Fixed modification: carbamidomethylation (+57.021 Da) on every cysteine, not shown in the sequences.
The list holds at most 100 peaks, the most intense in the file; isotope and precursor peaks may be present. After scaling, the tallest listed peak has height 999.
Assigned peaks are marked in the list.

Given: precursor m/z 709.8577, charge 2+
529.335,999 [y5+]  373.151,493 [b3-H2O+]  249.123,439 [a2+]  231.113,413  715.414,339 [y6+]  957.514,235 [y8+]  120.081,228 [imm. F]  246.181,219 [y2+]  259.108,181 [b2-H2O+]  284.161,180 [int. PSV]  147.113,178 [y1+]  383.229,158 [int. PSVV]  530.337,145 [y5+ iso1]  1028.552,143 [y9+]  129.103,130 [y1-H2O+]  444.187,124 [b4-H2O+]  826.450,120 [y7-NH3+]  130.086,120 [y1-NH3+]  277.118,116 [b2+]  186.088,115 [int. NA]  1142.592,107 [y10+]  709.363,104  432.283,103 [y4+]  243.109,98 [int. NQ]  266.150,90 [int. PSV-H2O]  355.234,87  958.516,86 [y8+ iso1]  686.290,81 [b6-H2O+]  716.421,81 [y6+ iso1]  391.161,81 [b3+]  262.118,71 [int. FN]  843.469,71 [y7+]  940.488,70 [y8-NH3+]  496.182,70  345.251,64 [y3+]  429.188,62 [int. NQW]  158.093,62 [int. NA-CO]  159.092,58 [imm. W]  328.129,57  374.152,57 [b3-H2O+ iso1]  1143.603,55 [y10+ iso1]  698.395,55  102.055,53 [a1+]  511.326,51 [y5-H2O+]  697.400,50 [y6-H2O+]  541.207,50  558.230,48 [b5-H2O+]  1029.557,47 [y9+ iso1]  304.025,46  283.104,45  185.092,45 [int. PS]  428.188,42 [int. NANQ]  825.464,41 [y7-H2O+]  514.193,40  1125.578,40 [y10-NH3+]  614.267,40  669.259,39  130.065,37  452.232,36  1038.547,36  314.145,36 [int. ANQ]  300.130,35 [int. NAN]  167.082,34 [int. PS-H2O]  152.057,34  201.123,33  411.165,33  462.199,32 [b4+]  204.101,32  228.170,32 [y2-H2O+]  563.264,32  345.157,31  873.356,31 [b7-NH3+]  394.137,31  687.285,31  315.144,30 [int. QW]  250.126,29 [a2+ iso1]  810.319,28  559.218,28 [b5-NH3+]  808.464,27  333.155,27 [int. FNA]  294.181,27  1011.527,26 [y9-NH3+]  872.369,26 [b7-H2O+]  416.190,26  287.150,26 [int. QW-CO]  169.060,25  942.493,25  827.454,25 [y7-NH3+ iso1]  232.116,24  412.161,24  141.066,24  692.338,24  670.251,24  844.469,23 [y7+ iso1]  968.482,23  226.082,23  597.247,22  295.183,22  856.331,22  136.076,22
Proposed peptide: EFNANQWPSVVK
Posterior probability: 99%
Chemical formula: C65H95N17O19 | Precursor error: +1.3 ppm | Intensity explained: 79%

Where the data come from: The sample is from Helicobacter cinaedi CCUG 18818 = ATCC BAA-847. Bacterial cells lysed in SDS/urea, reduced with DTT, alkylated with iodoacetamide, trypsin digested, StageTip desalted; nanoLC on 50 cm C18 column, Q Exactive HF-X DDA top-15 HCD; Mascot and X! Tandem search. Experimental condition: strain: ATCC BAA-847. The proteins had been digested by trypsin.